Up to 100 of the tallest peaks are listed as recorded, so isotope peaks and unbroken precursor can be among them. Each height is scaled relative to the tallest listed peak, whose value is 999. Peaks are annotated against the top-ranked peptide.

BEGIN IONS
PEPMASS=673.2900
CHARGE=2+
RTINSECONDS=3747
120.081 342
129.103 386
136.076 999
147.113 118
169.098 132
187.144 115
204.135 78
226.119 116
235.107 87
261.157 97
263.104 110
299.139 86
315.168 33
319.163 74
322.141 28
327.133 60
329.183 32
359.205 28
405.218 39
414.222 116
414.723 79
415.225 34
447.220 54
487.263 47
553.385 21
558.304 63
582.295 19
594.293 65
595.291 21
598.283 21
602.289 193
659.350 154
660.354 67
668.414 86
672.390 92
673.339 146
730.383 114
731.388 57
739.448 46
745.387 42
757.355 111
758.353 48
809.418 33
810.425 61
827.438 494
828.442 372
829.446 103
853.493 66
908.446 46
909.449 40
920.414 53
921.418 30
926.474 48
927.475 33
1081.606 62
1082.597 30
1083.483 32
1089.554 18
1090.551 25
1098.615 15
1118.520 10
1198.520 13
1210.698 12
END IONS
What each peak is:
- y1, 147.113
- y2, 204.135
- y4, 447.220
- y5, 594.293
- y6, 757.355
- y7, 920.414
- y8, 1083.483
- y9, 1198.520
- b2, 263.104
- y1-H2O, 129.103
- y3-H2O, 315.168
- a2, 235.107
- int YY-CO, 299.139
- int YY, 327.133
- imm F, 120.081
- imm Y, 136.076
- y5 isotope, 595.291
- y6 isotope, 758.353
- y7 isotope, 921.418
Likeliest peptide: FDYYYFNEGK
ID confidence: 0.99
Not ruled out: none close
Modifications: none | Elemental formula: C66H80N12O19 | Precursor mass error: -0.6 ppm | Explained intensity: 44% | Bonds covered: 8 of 9 | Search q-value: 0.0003 | Protein match: Mitochondrial-processing peptidase subunit alpha, putative (PF3D7_0523100, Q8I3N3) | Organism: Plasmodium falciparum | Measured neutral mass: 1344.565 Da

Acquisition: The sample under study is from Plasmodium falciparum 3D7. Peptides were produced with trypsin as the protease. Acquisition details: instrument Q Exactive HF-X, fragmentation HCD.